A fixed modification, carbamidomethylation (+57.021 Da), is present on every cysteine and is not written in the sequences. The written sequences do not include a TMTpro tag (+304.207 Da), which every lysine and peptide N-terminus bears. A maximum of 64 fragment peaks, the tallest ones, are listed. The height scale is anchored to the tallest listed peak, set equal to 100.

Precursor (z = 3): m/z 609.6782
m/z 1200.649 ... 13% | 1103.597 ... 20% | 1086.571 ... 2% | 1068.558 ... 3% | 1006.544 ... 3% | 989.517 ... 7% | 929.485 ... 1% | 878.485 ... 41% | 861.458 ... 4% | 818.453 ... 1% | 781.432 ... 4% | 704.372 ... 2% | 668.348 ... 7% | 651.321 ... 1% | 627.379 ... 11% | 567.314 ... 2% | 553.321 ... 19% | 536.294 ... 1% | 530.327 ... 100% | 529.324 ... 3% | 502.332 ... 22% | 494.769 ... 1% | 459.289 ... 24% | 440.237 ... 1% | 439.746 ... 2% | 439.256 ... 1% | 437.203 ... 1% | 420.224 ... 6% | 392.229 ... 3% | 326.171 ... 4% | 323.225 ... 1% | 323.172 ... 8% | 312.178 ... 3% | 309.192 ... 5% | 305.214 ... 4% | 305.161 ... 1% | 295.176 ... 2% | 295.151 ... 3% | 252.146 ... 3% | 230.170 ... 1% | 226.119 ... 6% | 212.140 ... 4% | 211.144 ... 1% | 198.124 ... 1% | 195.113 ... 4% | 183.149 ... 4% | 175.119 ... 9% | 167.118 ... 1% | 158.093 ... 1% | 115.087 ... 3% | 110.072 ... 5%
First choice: PGAPPPQPLDLQHR
Reliability: confident
Close rivals: -
Modifications: only the fixed ones
Calculated monoisotopic mass: 1826.0124 Da
Matched intensity: 92%
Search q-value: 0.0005
Precursor neutral mass: 1826.013 Da
Residues the ladder does not order: P1-G2
Interpreted peaks: b3 (530.327), y7 (878.485), b2 (459.289), a3 (502.332), y9 (1103.597), y4 (553.321), y10 (1200.649), b4 (627.379), y1 (175.119), internal PPQ (323.172), y5 (668.348), y8-17 (989.517), internal PPPQ (420.224), internal PQ (226.119), H immonium (110.072), y6 (781.432), internal PP (195.113), internal PLD (326.171), whole tag (305.214), y7-17 (861.458), internal PL-28 (183.149), y2-17 (295.151), y2 (312.178), y8 (1006.544), y7^2 (439.746), y9-17 (1086.571), internal PLDLQ (567.314), y13-18^2 (704.372), internal PP-28 (167.118), internal PQ-28 (198.124), y3 (440.237), y4-17 (536.294), y5-17 (651.321), b13-17^2 (818.453), y8-18^2 (494.769), internal PL (211.144), y1-17 (158.093), internal PLDL (439.256)

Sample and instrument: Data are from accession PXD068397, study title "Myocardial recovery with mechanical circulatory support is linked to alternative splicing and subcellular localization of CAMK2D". The sample was sourced from Homo sapiens. The protease used was trypsin. Acquisition was done on Q Exactive HF-X. Fragment peaks have been charge-reduced to 1+ wherever their charge could be determined.